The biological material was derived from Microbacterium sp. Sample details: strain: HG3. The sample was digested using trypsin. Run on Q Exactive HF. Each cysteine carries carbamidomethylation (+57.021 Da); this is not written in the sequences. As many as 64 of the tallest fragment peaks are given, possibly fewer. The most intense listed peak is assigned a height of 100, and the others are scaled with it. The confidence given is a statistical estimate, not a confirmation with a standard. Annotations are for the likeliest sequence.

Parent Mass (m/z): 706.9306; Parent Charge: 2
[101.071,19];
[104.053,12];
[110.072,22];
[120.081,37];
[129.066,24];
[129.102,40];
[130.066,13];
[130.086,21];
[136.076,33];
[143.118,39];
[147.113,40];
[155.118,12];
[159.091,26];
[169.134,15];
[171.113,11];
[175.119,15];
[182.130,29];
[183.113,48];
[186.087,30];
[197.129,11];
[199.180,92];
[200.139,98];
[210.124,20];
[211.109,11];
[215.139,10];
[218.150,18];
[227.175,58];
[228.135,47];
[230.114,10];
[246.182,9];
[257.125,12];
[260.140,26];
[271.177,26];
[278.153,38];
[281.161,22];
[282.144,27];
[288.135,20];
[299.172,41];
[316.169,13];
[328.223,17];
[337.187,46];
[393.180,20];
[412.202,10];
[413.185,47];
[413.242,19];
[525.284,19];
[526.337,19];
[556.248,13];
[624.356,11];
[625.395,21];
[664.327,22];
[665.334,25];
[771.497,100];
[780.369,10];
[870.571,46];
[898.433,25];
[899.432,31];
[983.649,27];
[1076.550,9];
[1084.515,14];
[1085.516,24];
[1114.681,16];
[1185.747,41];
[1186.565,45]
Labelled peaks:
- 101.071: a1
- 104.053: imm M
- 129.102: y1-18
- 130.086: y1-17
- 143.118: int VA-28
- 147.113: y1
- 169.134: int VP-28
- 171.113: int VA
- 197.129: int VP
- 200.139: a2
- 210.124: b2-18
- 211.109: b2-17
- 215.139: int TL
- 228.135: b2
- 246.182: y2
- 271.177: a3
- 281.161: b3-18
- 282.144: b3-17
- 299.172: b3
- 316.169: int AML
- 412.202: b4-18
- 413.185: b4-17
- 413.242: int PTTL
- 525.284: b5-18
- 624.356: b6-18
- 625.395: int PTTLLV
- 771.497: y7
- 870.571: y8
- 983.649: y9
- 1114.681: y10
Leading candidate: QVAMLVPTTLLVK
How sure: 99%
Modifications: none | Calculated monoisotopic mass: 1411.8473 Da | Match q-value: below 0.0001 | Observed mass: 1411.847 Da
Likely also present: ILTWTQLYDMK (2+, m/z 706.37): b2 227.175, y2 278.153, b3 328.223, y3 393.180, y4 556.248, y7 898.433, y8 1084.515